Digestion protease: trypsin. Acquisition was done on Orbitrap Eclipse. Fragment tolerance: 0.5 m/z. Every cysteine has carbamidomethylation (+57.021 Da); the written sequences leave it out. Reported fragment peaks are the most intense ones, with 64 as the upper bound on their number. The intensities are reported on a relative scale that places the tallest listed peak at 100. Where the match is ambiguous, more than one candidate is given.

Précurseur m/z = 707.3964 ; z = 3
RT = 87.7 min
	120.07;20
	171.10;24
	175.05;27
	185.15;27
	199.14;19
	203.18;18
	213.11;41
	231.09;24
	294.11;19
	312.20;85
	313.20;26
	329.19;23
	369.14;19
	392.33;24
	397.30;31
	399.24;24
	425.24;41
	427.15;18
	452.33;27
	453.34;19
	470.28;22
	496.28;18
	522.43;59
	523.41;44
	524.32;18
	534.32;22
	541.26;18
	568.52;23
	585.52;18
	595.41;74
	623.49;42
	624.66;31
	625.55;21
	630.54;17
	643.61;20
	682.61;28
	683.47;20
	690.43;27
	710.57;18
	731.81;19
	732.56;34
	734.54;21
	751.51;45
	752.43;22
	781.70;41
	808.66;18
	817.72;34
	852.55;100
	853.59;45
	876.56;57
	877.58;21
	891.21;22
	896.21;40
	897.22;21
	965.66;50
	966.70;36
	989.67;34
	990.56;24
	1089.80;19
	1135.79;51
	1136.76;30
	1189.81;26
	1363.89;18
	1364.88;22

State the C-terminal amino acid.
Arginine, symbol R.

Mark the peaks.
312.20 y2 +HR
425.24 y3 +L
522.43 y4 +P
623.49 y5 +T
751.51 y6 +Q
852.55 y7 +T
965.66 y8 +L
1135.79 y10 +GL
568.52 y10++
1363.89 y12 +DL
682.61 y12++
781.70 y14++ +VV
896.21 y17++ +GTA
231.09 b2 +ET
734.54 y6-NH3
470.28 b5-H2O
541.26 b6-H2O
203.18 a2
213.11 b2-H2O or y3++
752.43 y6 13C
853.59 y7 13C
966.70 y8 13C
1136.76 y10 13C

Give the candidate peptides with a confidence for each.
#1 ETVGTAVVDLGLLTQTPLHR [99%]

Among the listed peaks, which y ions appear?
y2, y3, y4, y5, y6, y7, y8, y10, y12, y14 and y17.